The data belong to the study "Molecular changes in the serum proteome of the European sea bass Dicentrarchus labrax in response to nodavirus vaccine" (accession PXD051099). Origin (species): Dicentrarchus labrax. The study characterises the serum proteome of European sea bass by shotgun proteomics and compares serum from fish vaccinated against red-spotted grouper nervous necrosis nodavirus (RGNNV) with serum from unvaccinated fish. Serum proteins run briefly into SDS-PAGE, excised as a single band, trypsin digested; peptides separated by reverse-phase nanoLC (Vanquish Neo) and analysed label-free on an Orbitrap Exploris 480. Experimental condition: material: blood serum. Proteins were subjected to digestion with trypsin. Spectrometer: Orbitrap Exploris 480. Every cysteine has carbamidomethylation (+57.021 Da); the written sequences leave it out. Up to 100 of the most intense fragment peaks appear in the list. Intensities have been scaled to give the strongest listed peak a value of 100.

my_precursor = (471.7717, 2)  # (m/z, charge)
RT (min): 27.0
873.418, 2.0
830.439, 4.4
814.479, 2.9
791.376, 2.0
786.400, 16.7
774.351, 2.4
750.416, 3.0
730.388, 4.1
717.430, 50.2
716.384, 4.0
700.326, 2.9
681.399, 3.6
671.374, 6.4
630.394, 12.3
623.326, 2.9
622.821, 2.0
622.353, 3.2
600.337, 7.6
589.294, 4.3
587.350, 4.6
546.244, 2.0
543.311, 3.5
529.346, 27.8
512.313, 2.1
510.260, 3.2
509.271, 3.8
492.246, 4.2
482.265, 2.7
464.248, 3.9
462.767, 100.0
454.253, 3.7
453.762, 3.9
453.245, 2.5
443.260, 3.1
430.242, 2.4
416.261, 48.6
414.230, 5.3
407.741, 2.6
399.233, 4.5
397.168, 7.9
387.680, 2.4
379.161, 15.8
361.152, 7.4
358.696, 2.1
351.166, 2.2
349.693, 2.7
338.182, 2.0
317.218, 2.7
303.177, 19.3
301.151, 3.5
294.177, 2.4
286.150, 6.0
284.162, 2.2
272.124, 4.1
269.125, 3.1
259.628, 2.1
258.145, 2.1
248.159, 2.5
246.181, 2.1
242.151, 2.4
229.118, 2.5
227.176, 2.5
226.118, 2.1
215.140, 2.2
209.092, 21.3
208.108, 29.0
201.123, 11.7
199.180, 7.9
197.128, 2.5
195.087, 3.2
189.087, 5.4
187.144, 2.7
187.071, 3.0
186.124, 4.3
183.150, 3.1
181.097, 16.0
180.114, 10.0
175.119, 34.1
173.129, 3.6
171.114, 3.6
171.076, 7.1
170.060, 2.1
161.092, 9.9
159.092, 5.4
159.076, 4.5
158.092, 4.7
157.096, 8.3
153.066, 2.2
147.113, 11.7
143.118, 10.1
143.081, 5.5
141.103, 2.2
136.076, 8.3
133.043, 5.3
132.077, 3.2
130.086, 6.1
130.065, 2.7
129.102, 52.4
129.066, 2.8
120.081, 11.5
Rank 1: QPSTILQR
Reliability: 0.99
Close rivals: -
Modified residues: none
Error: -0.6 ppm
Matched intensity: 53%
Neutral mass: 941.529 Da
Fragment annotation: precursor-H2O²⁺ at 462.767 | y6 at 717.430 | y3 at 416.261 | y1 at 175.119 | b2-H2O at 208.108 | y4 at 529.346 | b2-NH3 at 209.092 | y2 at 303.177 | y5 at 630.394 | int. ST-CO at 161.092 | int. IL-CO at 199.180 | b4-NH3 at 397.168 | int. ST-H2O at 171.076 | y2-NH3 at 286.150 | int. ST at 189.087 | y1-NH3 at 158.092 | y3-NH3 at 399.233 | b5-H2O at 509.271 | b6-H2O at 622.353 | b5-NH3 at 510.260 | b7-H2O at 750.416 | y7 at 814.479 | int. TI-CO at 187.144 | y7²⁺ at 407.741 | int. IL at 227.176 | int. TI-H2O at 197.128 | int. LQ at 242.151 | int. TI at 215.140 | b2 at 226.118